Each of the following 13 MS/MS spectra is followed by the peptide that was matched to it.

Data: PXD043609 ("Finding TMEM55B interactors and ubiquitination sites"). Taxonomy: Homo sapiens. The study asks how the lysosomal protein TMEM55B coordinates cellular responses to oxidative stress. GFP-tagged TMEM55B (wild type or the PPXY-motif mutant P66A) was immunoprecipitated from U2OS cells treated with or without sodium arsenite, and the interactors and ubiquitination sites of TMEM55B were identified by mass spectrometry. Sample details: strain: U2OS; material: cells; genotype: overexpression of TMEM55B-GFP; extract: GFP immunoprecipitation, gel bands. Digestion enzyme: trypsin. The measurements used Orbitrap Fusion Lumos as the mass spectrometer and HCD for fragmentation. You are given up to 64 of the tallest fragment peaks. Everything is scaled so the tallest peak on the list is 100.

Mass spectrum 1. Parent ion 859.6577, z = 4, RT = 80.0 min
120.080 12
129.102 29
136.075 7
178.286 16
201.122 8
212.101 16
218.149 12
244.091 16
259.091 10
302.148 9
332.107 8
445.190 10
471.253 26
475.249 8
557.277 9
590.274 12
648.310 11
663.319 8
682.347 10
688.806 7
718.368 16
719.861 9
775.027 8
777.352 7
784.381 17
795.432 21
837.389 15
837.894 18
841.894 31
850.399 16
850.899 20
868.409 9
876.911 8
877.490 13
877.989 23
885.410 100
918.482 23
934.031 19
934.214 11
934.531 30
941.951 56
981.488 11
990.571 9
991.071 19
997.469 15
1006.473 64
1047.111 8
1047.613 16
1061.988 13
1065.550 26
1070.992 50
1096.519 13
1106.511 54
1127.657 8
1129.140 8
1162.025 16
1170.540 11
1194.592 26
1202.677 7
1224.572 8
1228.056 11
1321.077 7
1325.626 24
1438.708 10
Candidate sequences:
  LDKNPNLGEDQAEEISDELMEFSLKDQEAK: 0.99
Calculated monoisotopic mass: 3434.6035 Da
Bonds covered: 21 of 29
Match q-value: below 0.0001
Organism: Homo sapiens
Ions assigned: 218.149 -> y2 | 475.249 -> y4 | 590.274 -> y5 | 718.368 -> y6 | 918.482 -> y8 | 1065.550 -> y9 | 1194.592 -> y10 | 1325.626 -> y11 | 663.319 -> y11^2 | 1438.708 -> y12 | 719.861 -> y12^2 | 784.381 -> y13^2 | 841.894 -> y14^2 | 885.410 -> y15^2 | 941.951 -> y16^2 | 1006.473 -> y17^2 | 1070.992 -> y18^2 | 1106.511 -> y19^2 | 1170.540 -> y20^2 | 1228.056 -> y21^2 | 1321.077 -> y23^2 | 471.253 -> b4 | 682.347 -> b6 | 795.432 -> b7 | 981.488 -> b9 | 1096.519 -> b10 | 1224.572 -> b11 | 648.310 -> b12^2 | 777.352 -> b14^2 | 129.102 -> y1-H2O | 997.469 -> y17-H2O^2 | 1061.988 -> y18-H2O^2 | 1162.025 -> y20-NH3^2 | 868.409 -> b16-H2O^2 | 201.122 -> a2 | 212.101 -> internal NP | 244.091 -> internal DQ | 259.091 -> internal EE | 332.107 -> internal SDE | 445.190 -> internal EISD | 120.080 -> imm. F

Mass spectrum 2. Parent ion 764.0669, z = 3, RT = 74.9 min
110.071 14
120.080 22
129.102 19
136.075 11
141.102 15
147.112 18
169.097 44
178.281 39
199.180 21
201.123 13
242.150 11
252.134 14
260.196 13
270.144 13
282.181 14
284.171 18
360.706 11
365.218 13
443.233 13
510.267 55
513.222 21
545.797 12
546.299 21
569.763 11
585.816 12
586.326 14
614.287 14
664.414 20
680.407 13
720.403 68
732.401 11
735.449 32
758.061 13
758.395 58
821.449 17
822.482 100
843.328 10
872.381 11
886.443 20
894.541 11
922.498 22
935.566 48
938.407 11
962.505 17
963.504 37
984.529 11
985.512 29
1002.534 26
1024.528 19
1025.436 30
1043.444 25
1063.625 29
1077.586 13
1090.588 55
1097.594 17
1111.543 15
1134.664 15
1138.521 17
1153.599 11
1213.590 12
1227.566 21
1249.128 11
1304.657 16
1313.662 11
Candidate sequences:
  ETEHC[+57.0215]VSLSLAQLSATIFRK: 0.90
Calculated monoisotopic mass: 2289.1787 Da
Bonds covered: 9 of 19
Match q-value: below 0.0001
Organism: Homo sapiens
Ions assigned: 147.112 -> y1 | 664.414 -> y5 | 735.449 -> y6 | 822.482 -> y7 | 935.566 -> y8 | 1063.625 -> y9 | 1134.664 -> y10 | 843.328 -> b7 | 1043.444 -> b9 | 1227.566 -> b11 | 614.287 -> b11^2 | 129.102 -> y1-H2O | 938.407 -> b8-H2O | 1025.436 -> b9-H2O | 513.222 -> b9-H2O^2 | 1138.521 -> b10-H2O | 569.763 -> b10-H2O^2 | 758.061 -> parent-H2O^3 | 758.395 -> parent-NH3^3 | 110.071 -> imm. H | 120.080 -> imm. F

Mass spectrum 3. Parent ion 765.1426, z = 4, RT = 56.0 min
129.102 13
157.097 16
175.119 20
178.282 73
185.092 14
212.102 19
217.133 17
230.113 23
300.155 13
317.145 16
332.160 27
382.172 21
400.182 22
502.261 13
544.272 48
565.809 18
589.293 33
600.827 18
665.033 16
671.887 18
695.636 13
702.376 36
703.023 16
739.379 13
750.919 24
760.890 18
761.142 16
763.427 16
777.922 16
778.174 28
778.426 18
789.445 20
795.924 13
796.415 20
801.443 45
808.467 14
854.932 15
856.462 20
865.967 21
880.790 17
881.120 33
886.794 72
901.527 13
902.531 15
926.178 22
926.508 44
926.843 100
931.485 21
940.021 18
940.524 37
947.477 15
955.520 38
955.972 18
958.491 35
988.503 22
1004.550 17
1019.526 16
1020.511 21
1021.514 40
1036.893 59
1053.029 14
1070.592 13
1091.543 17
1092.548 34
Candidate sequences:
  SPGGTPLTNKENMETGTGLTPVMTQALRR: 0.90
Calculated monoisotopic mass: 3056.5383 Da
Bonds covered: 10 of 28
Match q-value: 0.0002
Organism: Homo sapiens
Ions assigned: 175.119 -> y1 | 671.887 -> y12^2 | 750.919 -> y14^2 | 801.443 -> y15^2 | 865.967 -> y16^2 | 931.485 -> y17^2 | 988.503 -> y18^2 | 1053.029 -> y19^2 | 886.794 -> y24^3 | 958.491 -> y27^3 | 185.092 -> b2 | 400.182 -> b5 | 382.172 -> b5-H2O | 157.097 -> a2 | 760.890 -> parent-NH3^4 | 212.102 -> internal PGG | 317.145 -> internal TGTG | 761.142 -> parent-NH3^4 isotope

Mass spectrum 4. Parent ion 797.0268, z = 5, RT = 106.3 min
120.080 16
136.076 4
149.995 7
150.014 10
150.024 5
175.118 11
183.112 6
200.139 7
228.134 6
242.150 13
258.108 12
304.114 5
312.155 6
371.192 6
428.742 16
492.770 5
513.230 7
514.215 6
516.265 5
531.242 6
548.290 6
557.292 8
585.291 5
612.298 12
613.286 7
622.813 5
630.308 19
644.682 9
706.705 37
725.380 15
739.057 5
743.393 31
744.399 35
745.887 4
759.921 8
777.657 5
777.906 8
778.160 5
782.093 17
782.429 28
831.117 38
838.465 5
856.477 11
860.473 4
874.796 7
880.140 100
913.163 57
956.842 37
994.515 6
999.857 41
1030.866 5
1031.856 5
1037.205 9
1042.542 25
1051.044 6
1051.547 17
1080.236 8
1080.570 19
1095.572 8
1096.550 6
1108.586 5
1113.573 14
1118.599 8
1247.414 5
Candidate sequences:
  QVTSDVLLQEMVFFILGEQREPETLAEISRHPLR: 0.90
Calculated monoisotopic mass: 3980.0830 Da
Bonds covered: 16 of 33
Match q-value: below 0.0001
Organism: Homo sapiens
Ions assigned: 175.118 -> y1 | 759.921 -> y13^2 | 644.682 -> y16^3 | 706.705 -> y18^3 | 744.399 -> y19^3 | 782.093 -> y20^3 | 831.117 -> y21^3 | 880.140 -> y22^3 | 913.163 -> y23^3 | 956.842 -> y24^3 | 999.857 -> y25^3 | 1042.542 -> y26^3 | 1080.236 -> y27^3 | 228.134 -> b2 | 531.242 -> b5 | 630.308 -> b6 | 743.393 -> b7 | 856.477 -> b8 | 1113.573 -> b10 | 1051.044 -> y18-NH3^2 | 312.155 -> b3-NH3 | 513.230 -> b5-H2O | 514.215 -> b5-NH3 | 612.298 -> b6-H2O | 613.286 -> b6-NH3 | 725.380 -> b7-H2O | 838.465 -> b8-H2O | 1095.572 -> b10-H2O | 1096.550 -> b10-NH3 | 200.139 -> a2 | 242.150 -> internal LQ | 258.108 -> internal QE | 304.114 -> internal TSD | 371.192 -> internal LQE | 120.080 -> imm. F | 782.429 -> y20^3 isotope | 1080.570 -> y27^3 isotope

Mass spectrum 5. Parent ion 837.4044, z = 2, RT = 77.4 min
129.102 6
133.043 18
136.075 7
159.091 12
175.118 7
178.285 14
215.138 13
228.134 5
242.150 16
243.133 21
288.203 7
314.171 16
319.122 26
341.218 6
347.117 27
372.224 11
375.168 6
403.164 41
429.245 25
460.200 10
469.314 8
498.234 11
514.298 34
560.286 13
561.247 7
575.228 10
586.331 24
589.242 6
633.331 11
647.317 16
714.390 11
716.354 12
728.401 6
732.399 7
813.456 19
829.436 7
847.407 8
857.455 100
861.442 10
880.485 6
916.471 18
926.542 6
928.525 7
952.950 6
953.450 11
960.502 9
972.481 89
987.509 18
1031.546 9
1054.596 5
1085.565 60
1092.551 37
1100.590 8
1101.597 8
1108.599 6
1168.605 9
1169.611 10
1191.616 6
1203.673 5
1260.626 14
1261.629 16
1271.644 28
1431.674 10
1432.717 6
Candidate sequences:
  LEC[+57.0215]WIDPLSMGPQK: 0.99
Calculated monoisotopic mass: 1672.7953 Da
Bonds covered: 9 of 13
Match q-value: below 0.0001
Organism: Homo sapiens
Ions assigned: 372.224 -> y3 | 429.245 -> y4 | 560.286 -> y5 | 647.317 -> y6 | 857.455 -> y8 | 972.481 -> y9 | 1085.565 -> y10 | 1271.644 -> y11 | 1431.674 -> y12 | 243.133 -> b2 | 403.164 -> b3 | 589.242 -> b4 | 129.102 -> y1-H2O | 215.138 -> a2 | 375.168 -> a3 | 561.247 -> a4 | 319.122 -> internal C[+57.0215]W-CO | 347.117 -> internal C[+57.0215]W | 460.200 -> internal C[+57.0215]WI | 575.228 -> internal C[+57.0215]WID | 133.043 -> imm. C(cam) | 159.091 -> imm. W

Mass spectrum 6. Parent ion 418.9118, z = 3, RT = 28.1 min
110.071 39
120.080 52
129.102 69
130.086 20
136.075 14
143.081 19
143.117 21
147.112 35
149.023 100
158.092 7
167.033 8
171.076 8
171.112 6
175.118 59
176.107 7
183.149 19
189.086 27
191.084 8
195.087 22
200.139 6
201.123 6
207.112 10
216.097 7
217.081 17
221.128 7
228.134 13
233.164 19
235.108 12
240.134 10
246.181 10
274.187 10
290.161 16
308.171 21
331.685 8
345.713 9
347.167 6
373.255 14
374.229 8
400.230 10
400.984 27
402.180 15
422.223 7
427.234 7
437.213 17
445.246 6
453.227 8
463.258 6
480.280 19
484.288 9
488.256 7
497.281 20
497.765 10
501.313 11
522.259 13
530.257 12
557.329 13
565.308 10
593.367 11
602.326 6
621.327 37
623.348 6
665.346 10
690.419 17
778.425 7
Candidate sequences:
  HGLEKPISFVK: 0.99
Calculated monoisotopic mass: 1253.7132 Da
Bonds covered: 8 of 10
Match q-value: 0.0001
Organism: Homo sapiens
Ions assigned: 147.112 -> y1 | 246.181 -> y2 | 480.280 -> y4 | 593.367 -> y5 | 690.419 -> y6 | 345.713 -> y6^2 | 195.087 -> b2 | 308.171 -> b3 | 437.213 -> b4 | 565.308 -> b5 | 331.685 -> b6^2 | 129.102 -> y1-H2O | 130.086 -> y1-NH3 | 463.258 -> y4-NH3 | 290.161 -> b3-H2O | 445.246 -> internal PISF | 110.071 -> imm. H | 120.080 -> imm. F

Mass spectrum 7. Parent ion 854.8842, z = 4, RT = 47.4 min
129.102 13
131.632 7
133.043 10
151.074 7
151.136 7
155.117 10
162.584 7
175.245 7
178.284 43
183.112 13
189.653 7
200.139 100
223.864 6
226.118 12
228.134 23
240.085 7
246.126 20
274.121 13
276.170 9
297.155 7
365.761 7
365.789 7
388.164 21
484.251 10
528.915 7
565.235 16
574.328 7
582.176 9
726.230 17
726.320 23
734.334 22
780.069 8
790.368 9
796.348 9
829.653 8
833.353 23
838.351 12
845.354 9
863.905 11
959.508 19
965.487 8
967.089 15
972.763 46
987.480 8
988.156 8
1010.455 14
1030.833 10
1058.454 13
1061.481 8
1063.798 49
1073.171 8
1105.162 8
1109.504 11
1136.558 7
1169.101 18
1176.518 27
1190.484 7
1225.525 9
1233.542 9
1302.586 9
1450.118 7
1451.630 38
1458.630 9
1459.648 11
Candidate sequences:
  NIC[+57.0215]LPSEHNPGNQNDFKPTNDDIEMQSSSK: 0.90
Calculated monoisotopic mass: 3415.5045 Da
Bonds covered: 9 of 29
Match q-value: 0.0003
Organism: Homo sapiens
Ions assigned: 796.348 -> y7 | 1451.630 -> y13 | 726.320 -> y13^2 | 790.368 -> y14^2 | 863.905 -> y15^2 | 1176.518 -> y21^2 | 1233.542 -> y22^2 | 1458.630 -> y26^2 | 972.763 -> y26^3 | 1010.455 -> y27^3 | 1063.798 -> y28^3 | 228.134 -> b2 | 388.164 -> b3 | 129.102 -> y1-H2O | 1450.118 -> y26-NH3^2 | 1302.586 -> b23-NH3^2 | 200.139 -> a2 | 246.126 -> internal IC[+57.0215]-CO | 274.121 -> internal IC[+57.0215] | 276.170 -> internal FK | 565.235 -> internal PSEHN | 133.043 -> imm. C(cam)

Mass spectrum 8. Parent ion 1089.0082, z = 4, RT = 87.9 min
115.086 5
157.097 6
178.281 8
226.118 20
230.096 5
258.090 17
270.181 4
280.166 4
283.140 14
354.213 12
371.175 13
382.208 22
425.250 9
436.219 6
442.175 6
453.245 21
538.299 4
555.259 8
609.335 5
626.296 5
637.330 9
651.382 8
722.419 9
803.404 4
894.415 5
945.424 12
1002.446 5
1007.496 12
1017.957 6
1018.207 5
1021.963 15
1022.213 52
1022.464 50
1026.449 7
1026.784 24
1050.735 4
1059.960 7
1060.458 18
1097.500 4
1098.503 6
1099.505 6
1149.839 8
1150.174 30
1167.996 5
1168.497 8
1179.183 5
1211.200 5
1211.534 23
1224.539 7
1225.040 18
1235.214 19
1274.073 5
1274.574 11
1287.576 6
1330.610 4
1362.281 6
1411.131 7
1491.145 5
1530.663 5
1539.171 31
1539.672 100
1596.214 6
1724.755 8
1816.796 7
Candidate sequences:
  GVIPQGVAPSPC[+57.0215]IPC[+57.0215]C[+57.0215]LVLTDDRLFTC[+57.0215]HEDC[+57.0215]QTSFFR: 0.90
Calculated monoisotopic mass: 4351.9945 Da
Bonds covered: 14 of 36
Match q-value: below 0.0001
Organism: Homo sapiens
Ions assigned: 945.424 -> y7 | 1060.458 -> y8 | 1002.446 -> y15^2 | 1059.960 -> y16^2 | 1167.996 -> y18^2 | 1224.539 -> y19^2 | 1274.073 -> y20^2 | 1330.610 -> y21^2 | 1539.171 -> y24^2 | 1026.449 -> y24^3 | 1149.839 -> y27^3 | 1211.200 -> y29^3 | 157.097 -> b2 | 270.181 -> b3 | 651.382 -> b7 | 722.419 -> b8 | 1530.663 -> y24-NH3^2 | 1026.784 -> y24^3 isotope | 1150.174 -> y27^3 isotope | 1168.497 -> y18^2 isotope | 1225.040 -> y19^2 isotope | 1274.574 -> y20^2 isotope | 1539.672 -> y24^2 isotope

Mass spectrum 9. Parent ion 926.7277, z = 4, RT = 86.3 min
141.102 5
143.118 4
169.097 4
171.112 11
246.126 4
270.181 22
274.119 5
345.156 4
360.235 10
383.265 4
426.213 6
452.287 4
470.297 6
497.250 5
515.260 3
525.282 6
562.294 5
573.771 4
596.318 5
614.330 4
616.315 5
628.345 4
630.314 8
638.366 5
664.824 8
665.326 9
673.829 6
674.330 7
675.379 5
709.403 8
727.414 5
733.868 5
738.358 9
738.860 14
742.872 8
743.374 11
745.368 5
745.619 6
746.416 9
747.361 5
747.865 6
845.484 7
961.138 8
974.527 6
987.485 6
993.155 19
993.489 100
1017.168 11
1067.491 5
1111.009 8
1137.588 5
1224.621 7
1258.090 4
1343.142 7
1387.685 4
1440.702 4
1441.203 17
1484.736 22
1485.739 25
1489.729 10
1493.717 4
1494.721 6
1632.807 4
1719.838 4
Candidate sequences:
  AVVLSWAPPVGLSC[+57.0215]GPHSGLSFPYSYEVALSDKGR: 0.90
Calculated monoisotopic mass: 3702.8505 Da
Bonds covered: 17 of 34
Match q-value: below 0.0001
Organism: Homo sapiens
Ions assigned: 360.235 -> y3 | 562.294 -> y5 | 675.379 -> y6 | 746.416 -> y7 | 845.484 -> y8 | 974.527 -> y9 | 1137.588 -> y10 | 1224.621 -> y11 | 1387.685 -> y12 | 1484.736 -> y13 | 742.872 -> y13^2 | 630.314 -> y17^3 | 1440.702 -> y27^2 | 993.155 -> y28^3 | 171.112 -> b2 | 270.181 -> b3 | 383.265 -> b4 | 470.297 -> b5 | 727.414 -> b7 | 733.868 -> y13-H2O^2 | 452.287 -> b5-H2O | 638.366 -> b6-H2O | 709.403 -> b7-H2O | 143.118 -> a2 | 345.156 -> internal SWA | 743.374 -> y13^2 isotope | 1485.739 -> y13 isotope

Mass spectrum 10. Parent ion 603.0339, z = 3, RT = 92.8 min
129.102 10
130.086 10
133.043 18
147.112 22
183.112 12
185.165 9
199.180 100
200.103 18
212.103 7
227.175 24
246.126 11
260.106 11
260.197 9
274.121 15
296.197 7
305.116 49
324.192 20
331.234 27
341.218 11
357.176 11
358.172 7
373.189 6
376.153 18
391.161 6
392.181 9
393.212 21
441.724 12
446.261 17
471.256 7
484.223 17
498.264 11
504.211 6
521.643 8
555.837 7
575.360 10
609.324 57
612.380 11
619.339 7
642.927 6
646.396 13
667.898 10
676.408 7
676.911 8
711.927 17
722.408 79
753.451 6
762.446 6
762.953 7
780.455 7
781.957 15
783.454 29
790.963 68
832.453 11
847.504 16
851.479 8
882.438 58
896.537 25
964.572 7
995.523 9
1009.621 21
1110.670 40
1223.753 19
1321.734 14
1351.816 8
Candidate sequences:
  LLGTAQLTLLHAMLALK: 0.99
Calculated monoisotopic mass: 1806.0801 Da
Bonds covered: 15 of 16
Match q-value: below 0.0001
Organism: Homo sapiens
Ions assigned: 147.112 -> y1 | 260.197 -> y2 | 331.234 -> y3 | 575.360 -> y5 | 646.396 -> y6 | 783.454 -> y7 | 896.537 -> y8 | 1009.621 -> y9 | 1110.670 -> y10 | 555.837 -> y10^2 | 1223.753 -> y11 | 612.380 -> y11^2 | 1351.816 -> y12 | 676.408 -> y12^2 | 711.927 -> y13^2 | 762.446 -> y14^2 | 790.963 -> y15^2 | 847.504 -> y16^2 | 227.175 -> b2 | 129.102 -> y1-H2O | 130.086 -> y1-NH3 | 667.898 -> y12-NH3^2 | 753.451 -> y14-H2O^2 | 781.957 -> y15-H2O^2 | 780.455 -> b8-H2O | 199.180 -> a2 | 200.103 -> internal AQ | 358.172 -> internal GTAQ | 676.911 -> y12^2 isotope | 762.953 -> y14^2 isotope

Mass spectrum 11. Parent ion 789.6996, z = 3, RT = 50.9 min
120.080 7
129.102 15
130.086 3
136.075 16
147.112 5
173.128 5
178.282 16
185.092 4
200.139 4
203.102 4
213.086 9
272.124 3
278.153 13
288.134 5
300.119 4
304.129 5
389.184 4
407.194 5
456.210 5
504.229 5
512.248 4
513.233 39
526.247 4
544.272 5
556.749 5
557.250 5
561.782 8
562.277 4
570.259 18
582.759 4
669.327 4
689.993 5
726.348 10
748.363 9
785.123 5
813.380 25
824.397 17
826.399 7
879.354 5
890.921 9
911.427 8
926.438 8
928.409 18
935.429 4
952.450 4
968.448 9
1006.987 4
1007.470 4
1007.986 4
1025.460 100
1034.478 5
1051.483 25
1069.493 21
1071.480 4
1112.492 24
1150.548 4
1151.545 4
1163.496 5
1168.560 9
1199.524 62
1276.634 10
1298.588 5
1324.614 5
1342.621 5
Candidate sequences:
  AKDTQGFYGTVSSPDSGVYEMK: 0.99
Calculated monoisotopic mass: 2366.0736 Da
Bonds covered: 17 of 21
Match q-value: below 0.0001
Organism: Homo sapiens
Ions assigned: 147.112 -> y1 | 278.153 -> y2 | 407.194 -> y3 | 570.259 -> y4 | 669.327 -> y5 | 726.348 -> y6 | 813.380 -> y7 | 928.409 -> y8 | 1025.460 -> y9 | 513.233 -> y9^2 | 1112.492 -> y10 | 556.749 -> y10^2 | 1199.524 -> y11 | 1298.588 -> y12 | 200.139 -> b2 | 544.272 -> b5 | 748.363 -> b7 | 911.427 -> b8 | 968.448 -> b9 | 1069.493 -> b10 | 1168.560 -> b11 | 1342.621 -> b13 | 129.102 -> y1-H2O | 130.086 -> y1-NH3 | 389.184 -> y3-H2O | 504.229 -> y9-H2O^2 | 1051.483 -> b10-H2O | 526.247 -> b10-H2O^2 | 1150.548 -> b11-H2O | 1151.545 -> b11-NH3 | 1324.614 -> b13-H2O | 185.092 -> internal SP | 213.086 -> internal PD | 272.124 -> internal SSP | 300.119 -> internal SPD | 456.210 -> internal PDSGV | 120.080 -> imm. F | 136.075 -> imm. Y | 557.250 -> y10^2 isotope

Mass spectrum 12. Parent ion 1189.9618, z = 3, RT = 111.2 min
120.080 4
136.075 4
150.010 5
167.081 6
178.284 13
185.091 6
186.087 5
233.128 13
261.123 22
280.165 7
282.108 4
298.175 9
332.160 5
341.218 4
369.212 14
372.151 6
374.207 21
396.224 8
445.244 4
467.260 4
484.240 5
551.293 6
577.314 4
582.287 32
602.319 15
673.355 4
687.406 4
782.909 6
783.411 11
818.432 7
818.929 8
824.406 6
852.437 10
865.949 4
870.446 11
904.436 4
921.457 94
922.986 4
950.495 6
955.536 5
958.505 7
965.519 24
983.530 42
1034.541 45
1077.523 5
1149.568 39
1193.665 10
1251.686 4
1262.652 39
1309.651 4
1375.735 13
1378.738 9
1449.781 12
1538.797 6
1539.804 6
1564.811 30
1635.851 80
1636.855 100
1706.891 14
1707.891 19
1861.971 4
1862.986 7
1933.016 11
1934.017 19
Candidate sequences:
  FGLGSLAHSIPLGQADPSLAPYIIDLPSWTQFR: 0.99
Calculated monoisotopic mass: 3566.8562 Da
Bonds covered: 17 of 32
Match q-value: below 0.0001
Organism: Homo sapiens
Ions assigned: 551.293 -> y4 | 824.406 -> y6 | 921.457 -> y7 | 1034.541 -> y8 | 1149.568 -> y9 | 1262.652 -> y10 | 1375.735 -> y11 | 1538.797 -> y12 | 1635.851 -> y13 | 818.432 -> y13^2 | 1706.891 -> y14 | 783.411 -> b8 | 870.446 -> b9 | 983.530 -> b10 | 1193.665 -> b12 | 1378.738 -> b14 | 1449.781 -> b15 | 1564.811 -> b16 | 782.909 -> b16^2 | 1861.971 -> b19 | 1933.016 -> b20 | 904.436 -> y7-NH3 | 852.437 -> b9-H2O | 965.519 -> b10-H2O | 865.949 -> b18-H2O^2 | 922.986 -> b19-NH3^2 | 958.505 -> b20-NH3^2 | 955.536 -> a10 | 167.081 -> internal PS-H2O | 185.091 -> internal PS | 186.087 -> internal GQ | 233.128 -> internal PY-CO | 261.123 -> internal PY | 280.165 -> internal SIP-H2O | 298.175 -> internal SIP | 332.160 -> internal APY | 369.212 -> internal PSLA | 372.151 -> internal GQAD | 374.207 -> internal PYI | 396.224 -> internal PLGQ | 445.244 -> internal LAPY | 467.260 -> internal PLGQA | 582.287 -> internal PLGQAD | 602.319 -> internal PYIID | 120.080 -> imm. F | 136.075 -> imm. Y | 818.929 -> y13^2 isotope | 1539.804 -> y12 isotope | 1636.855 -> y13 isotope | 1707.891 -> y14 isotope | 1862.986 -> b19 isotope | 1934.017 -> b20 isotope

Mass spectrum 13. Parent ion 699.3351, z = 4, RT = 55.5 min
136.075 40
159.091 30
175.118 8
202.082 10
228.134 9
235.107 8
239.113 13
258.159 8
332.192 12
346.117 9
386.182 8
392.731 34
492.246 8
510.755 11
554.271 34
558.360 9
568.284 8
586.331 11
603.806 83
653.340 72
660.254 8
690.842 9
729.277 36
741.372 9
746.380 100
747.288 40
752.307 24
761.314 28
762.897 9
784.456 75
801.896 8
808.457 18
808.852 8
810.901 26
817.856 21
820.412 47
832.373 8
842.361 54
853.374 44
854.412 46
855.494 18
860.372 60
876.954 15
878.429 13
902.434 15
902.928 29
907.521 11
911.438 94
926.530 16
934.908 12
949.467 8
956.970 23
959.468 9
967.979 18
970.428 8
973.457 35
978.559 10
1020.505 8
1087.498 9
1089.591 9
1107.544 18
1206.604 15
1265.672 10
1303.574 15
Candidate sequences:
  GNKDYHLQTC[+57.0215]C[+57.0215]GSLAYAAPELIQGK: 0.90
Calculated monoisotopic mass: 2793.3214 Da
Bonds covered: 8 of 24
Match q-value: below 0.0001
Organism: Homo sapiens
Ions assigned: 332.192 -> y3 | 558.360 -> y5 | 784.456 -> y7 | 392.731 -> y7^2 | 855.494 -> y8 | 926.530 -> y9 | 1089.591 -> y10 | 761.314 -> b13^2 | 817.856 -> b14^2 | 853.374 -> b15^2 | 934.908 -> b16^2 | 970.428 -> b17^2 | 752.307 -> b13-H2O^2 | 808.852 -> b14-H2O^2 | 136.075 -> imm. Y